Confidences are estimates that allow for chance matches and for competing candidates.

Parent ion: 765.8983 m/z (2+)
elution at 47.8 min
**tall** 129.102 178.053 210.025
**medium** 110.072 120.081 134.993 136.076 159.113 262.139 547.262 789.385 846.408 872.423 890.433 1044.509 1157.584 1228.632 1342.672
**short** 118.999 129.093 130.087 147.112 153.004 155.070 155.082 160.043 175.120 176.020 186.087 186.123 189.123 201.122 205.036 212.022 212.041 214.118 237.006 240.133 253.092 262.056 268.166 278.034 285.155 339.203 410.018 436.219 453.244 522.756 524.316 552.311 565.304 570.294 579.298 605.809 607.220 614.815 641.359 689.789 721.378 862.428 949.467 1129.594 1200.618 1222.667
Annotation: 189.123 [y2] | 641.359 [y7] | 547.262 [b4] | 789.385 [b6] | 890.433 [b7] | 1044.509 [b9] | 522.756 [b9^2] | 1157.584 [b10] | 579.298 [b10^2] | 1228.632 [b11] | 614.815 [b11^2] | 1342.672 [b12] | 721.378 [b13^2] | 285.155 [y3-18] | 872.423 [b7-18] | 570.294 [b10-18^2] | 605.809 [b11-18^2] | 1129.594 [a10] | 268.166 [int. PGL] | 339.203 [int. PGLA] | 453.244 [int. PGLAN] | 552.311 [int. PGLANV] | 120.081 [immonium F]
Shortlist:
1. FRQDIETPGLANVA (prob. 0.99)
Modifications: none | Backbone bonds with an ion: 8 of 13 | Termini: one end was not made by the enzyme

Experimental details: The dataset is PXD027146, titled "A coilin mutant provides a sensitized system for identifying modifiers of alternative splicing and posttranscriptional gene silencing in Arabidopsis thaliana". Taxon: Arabidopsis thaliana. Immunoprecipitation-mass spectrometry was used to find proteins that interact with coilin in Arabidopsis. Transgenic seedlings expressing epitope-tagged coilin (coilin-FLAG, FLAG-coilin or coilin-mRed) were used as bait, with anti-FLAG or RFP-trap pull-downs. The sample: strain: Col-0; material: seedlings; time: 2 weeks old. The sample was digested using trypsin. Setup: Q Exactive, HCD.